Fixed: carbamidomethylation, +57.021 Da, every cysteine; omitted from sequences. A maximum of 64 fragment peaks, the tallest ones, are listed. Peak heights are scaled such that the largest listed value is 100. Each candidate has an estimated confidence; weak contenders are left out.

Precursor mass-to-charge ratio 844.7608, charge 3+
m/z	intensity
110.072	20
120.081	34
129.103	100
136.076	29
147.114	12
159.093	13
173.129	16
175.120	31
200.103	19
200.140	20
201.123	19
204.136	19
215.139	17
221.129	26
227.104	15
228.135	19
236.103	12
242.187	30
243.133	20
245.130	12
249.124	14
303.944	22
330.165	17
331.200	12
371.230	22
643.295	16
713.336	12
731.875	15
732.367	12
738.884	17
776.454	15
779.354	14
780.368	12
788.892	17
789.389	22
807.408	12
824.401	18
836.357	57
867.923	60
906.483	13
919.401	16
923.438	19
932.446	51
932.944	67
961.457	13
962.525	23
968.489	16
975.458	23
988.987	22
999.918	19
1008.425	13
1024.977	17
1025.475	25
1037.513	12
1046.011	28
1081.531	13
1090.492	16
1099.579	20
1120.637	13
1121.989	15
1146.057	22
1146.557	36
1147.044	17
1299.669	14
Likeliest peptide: LKEIVADSDVMLKEGYENFFGK
Certainty: 90%
Elemental formula: C115H178N26O36S | Calculated mass: 2531.2618 Da | Backbone bonds with an ion: 7 of 21 | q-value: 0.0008 | Neutral mass: 2531.261 Da | Stretches of unproven order: L1-K2, I4-V5, A6-K13, G15-F20
Labelled peaks: {"y1-H2O": 129.103, "y20++ 13C": 1146.557, "immonium F": 120.081, "b2": 242.187, "immonium Y": 136.076, "y17++": 975.458, "y20++": 1146.057, "b3": 371.230, "y2": 204.136, "y9": 1090.492, "y19++": 1081.531, "y8": 961.457, "y1": 147.114}

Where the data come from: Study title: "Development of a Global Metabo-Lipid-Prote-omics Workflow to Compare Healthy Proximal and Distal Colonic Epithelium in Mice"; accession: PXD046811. Source organism: Mus musculus. Conditions of this sample: genotype: wild type; health: healthy. Proteins were subjected to digestion with trypsin. Instrument used: Q Exactive HF-X. Fragmentation used: HCD.